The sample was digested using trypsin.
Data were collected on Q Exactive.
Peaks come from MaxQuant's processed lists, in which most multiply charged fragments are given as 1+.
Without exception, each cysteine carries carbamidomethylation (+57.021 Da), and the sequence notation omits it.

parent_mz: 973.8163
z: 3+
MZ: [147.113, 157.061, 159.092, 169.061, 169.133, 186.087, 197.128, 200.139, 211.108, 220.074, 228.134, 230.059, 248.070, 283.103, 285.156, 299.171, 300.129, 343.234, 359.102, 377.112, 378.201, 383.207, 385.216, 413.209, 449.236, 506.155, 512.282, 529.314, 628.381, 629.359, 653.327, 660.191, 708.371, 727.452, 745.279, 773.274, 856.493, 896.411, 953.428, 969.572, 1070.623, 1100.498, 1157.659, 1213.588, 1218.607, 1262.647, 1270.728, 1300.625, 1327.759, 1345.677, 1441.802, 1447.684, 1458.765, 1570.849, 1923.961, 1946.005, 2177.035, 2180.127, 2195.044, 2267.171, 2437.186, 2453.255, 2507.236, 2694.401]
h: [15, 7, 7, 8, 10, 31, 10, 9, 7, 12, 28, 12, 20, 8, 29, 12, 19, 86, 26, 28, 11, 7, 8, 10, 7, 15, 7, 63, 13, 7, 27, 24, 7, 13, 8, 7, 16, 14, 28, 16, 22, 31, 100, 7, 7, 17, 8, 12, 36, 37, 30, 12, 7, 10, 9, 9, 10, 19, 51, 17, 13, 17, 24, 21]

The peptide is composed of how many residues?
31 residues long.

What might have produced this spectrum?
GQNLAGAIPNAHTGAVFSIFGGADGFASGSK (very strong, 99%)

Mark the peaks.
[(147.113, "y1+"), (378.201, "y4+"), (449.236, "y5+"), (653.327, "y7+"), (896.411, "y10+"), (953.428, "y11+"), (1100.498, "y12+"), (1213.588, "y13+"), (1300.625, "y14+"), (1447.684, "y15+"), (2195.044, "y23+"), (1218.607, "y26++"), (2507.236, "y27+"), (186.087, "b2+"), (300.129, "b3+"), (413.209, "b4+"), (2177.035, "y23-H2O+"), (169.061, "b2-NH3+"), (283.103, "b3-NH3+"), (708.371, "b8-NH3+"), (228.134, "internal GAV"), (299.171, "internal NLA")]

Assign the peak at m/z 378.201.
m/z 378.201 is identified as y4+, representing the last 4 residues (SGSK), charge 1+.

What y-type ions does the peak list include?
y1, y4, y5, y7, y10, y11, y12, y13, y14, y15, y23, y26 and y27.